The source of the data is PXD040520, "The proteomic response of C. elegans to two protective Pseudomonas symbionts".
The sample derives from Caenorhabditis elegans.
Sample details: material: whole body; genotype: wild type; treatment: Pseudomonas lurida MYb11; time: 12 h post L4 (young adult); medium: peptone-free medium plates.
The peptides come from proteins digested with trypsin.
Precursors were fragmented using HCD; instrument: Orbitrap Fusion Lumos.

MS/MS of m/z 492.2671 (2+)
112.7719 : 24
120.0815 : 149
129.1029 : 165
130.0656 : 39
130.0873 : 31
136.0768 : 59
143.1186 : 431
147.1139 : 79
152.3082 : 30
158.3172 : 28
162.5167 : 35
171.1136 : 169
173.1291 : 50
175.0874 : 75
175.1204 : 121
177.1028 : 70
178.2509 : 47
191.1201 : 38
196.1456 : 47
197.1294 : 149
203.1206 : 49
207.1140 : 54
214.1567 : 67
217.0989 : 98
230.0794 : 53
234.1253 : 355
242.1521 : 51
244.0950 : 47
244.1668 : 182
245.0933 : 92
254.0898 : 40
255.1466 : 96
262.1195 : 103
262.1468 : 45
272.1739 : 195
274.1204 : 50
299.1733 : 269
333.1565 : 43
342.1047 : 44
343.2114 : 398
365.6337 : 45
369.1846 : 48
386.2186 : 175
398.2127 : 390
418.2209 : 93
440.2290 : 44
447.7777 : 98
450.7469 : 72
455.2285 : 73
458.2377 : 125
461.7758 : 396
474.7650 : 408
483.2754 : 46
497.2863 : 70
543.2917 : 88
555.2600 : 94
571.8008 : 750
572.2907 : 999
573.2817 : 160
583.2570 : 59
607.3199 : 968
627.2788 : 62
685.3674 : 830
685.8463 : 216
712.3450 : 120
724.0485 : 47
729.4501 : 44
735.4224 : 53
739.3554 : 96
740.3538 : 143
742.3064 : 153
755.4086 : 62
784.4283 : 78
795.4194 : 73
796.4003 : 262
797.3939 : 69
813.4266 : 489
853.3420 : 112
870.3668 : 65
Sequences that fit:
* GIQINDAPR, probability 0.99
PTMs: none | Formula: C41H70N14O14 | Calculated monoisotopic mass: 982.5196 Da | Precursor error: +0.1 ppm | Explained intensity: 32% | Species: Caenorhabditis elegans | Order not shown by the fragments: G1-I2, I4-N5
Ions assigned:
  143.1186 a2
  171.1136 b2
  175.1204 y1
  255.1466 y2-NH3
  272.1739 y2
  299.1733 b3
  343.2114 y3
  398.2127 y7-H2O^2
  440.2290 y4-H2O
  458.2377 y4
  555.2600 y5-NH3
  685.3674 y6
  795.4194 y7-H2O
  796.4003 y7-NH3
  813.4266 y7